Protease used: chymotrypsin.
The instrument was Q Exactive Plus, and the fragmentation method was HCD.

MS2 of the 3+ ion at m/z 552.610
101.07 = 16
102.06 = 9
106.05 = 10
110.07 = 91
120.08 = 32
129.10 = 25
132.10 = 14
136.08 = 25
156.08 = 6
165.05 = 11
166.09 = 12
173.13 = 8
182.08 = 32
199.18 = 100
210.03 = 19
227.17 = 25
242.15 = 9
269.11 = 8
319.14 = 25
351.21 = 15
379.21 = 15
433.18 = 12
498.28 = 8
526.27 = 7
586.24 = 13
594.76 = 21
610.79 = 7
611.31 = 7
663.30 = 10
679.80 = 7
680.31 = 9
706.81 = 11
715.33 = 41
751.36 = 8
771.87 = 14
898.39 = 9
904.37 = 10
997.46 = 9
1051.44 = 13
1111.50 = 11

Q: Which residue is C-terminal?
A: Tyrosine (Y).

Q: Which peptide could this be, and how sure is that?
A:
- IIAGLHFDQEVNHY: very strong, 99%

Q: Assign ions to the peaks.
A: y1 = 182.08, y2 = 319.14, y3 = 433.18, y7 = 904.37, y8 = 1051.44, y9^2 = 594.76, y11^2 = 679.80, y12^2 = 715.33, y13^2 = 771.87, b2 = 227.17, b9^2 = 498.28, y9-NH3^2 = 586.24, y12-NH3^2 = 706.81, a2 = 199.18, internal IAG = 242.15, internal AGLH = 379.21, Imm-Q = 101.07, Imm-E = 102.06, Imm-H = 110.07, Imm-F = 120.08, Imm-Y = 136.08

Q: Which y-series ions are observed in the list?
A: y1, y2, y3, y7, y8, y9, y11, y12 and y13.

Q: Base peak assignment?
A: The peak at m/z 199.18 is a2: the first 2 residues (II), charge 1+, minus CO.